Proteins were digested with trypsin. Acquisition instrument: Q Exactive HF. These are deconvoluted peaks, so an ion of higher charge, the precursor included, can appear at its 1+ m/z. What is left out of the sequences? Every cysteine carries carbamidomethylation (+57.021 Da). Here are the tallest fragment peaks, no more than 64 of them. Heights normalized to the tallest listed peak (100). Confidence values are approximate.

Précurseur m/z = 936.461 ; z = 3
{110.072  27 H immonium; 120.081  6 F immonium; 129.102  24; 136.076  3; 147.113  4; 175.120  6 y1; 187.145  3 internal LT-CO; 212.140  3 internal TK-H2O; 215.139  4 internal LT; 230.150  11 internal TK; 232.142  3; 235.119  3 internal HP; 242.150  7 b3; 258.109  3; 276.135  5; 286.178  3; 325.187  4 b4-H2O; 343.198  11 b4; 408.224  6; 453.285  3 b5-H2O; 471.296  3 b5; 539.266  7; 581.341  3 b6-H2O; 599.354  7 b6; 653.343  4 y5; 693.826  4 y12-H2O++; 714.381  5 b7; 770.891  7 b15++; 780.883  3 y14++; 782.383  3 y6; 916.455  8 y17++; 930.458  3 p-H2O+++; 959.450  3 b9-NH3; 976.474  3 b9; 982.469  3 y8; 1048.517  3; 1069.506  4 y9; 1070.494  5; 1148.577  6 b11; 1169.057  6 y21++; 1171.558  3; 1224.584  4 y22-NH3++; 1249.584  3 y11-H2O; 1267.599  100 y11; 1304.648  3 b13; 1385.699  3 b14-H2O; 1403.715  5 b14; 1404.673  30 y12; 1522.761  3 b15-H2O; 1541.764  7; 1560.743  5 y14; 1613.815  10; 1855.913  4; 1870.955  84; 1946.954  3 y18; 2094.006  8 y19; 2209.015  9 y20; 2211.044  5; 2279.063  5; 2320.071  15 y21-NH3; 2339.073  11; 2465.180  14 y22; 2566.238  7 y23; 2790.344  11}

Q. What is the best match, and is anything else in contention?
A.
1) AGLTKQDFDATVGVHPTSAEEFVTMR (confident, 99%)

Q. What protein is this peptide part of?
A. Glutathione reductase (LOC100834653, I1H9E5), residues 502 to 527.

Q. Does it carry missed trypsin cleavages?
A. 1: after K5.

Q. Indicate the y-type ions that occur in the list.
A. y1, y5, y6, y8, y9, y11, y12, y14, y17, y18, y19, y20, y21, y22 and y23.